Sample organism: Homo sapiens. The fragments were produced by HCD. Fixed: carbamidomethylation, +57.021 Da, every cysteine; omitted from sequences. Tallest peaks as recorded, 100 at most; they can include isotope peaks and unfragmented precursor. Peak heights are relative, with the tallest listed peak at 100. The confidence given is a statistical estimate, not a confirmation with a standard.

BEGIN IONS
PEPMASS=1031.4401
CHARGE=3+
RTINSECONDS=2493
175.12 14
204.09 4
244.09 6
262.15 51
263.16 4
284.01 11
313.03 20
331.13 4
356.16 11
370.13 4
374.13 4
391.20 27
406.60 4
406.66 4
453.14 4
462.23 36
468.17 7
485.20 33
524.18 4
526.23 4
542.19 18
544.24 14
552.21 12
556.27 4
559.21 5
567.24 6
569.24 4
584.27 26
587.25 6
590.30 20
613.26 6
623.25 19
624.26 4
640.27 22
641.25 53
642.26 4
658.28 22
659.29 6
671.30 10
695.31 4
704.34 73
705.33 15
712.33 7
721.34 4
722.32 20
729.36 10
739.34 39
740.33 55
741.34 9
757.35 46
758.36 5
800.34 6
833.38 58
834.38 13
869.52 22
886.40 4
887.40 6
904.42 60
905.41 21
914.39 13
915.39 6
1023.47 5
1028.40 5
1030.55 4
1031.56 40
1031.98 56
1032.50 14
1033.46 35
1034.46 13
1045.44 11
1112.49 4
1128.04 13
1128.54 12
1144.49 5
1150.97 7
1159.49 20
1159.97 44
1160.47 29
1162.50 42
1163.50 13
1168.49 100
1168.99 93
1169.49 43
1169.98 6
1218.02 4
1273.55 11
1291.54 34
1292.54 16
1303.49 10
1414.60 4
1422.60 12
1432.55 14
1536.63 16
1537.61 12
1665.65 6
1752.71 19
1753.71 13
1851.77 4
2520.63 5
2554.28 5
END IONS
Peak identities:
mz,ion
175.12,y1
262.15,y2
391.20,y3
462.23,y4
590.30,y5
704.34,y6
833.38,y7
904.42,y8
1033.46,y9
1162.50,y10
1291.54,y11
1536.63,y13
1665.65,y14
1752.71,y15
1851.77,y16
1168.49,y21++
1218.02,y22++
587.25,b7
658.28,b8
757.35,b9
1112.49,b13
886.40,y8-H2O
1144.49,y10-H2O
1273.55,y11-H2O
1159.49,y21-H2O++
1159.97,y21-NH3++
569.24,b7-H2O
640.27,b8-H2O
641.25,b8-NH3
739.34,b9-H2O
740.33,b9-NH3
244.09,NE internal
331.13,SEN internal
356.16,PSGN internal
485.20,PSGNE internal
584.27,PSGNEV internal
263.16,y2 iso1
642.26,b8-NH3 iso1
659.29,b8 iso1
741.34,b9-NH3 iso1
758.36,b9 iso1
834.38,y7 iso1
905.41,y8 iso1
1034.46,y9 iso1
1160.47,y21-NH3++ iso1
1168.99,y21++ iso1
1169.49,y21++ iso2
1169.98,y21++ iso3
1292.54,y11 iso1
1753.71,y15 iso1
Best match: VNGGSGDAVPSGNEVSENMEEEAENQAESR
Assignment confidence: very strong, 99%
Elemental formula: C120H190N38O56S
Mass error: +2.5 ppm
Share of listed intensity explained: 71%
Bond coverage: 19 of 29
Protein match: Nuclear autoantigenic sperm protein (NASP, P49321)
Precursor neutral mass: 3091.298 Da
Stretches of unproven order: V1-D7, P10-N13, N18-M19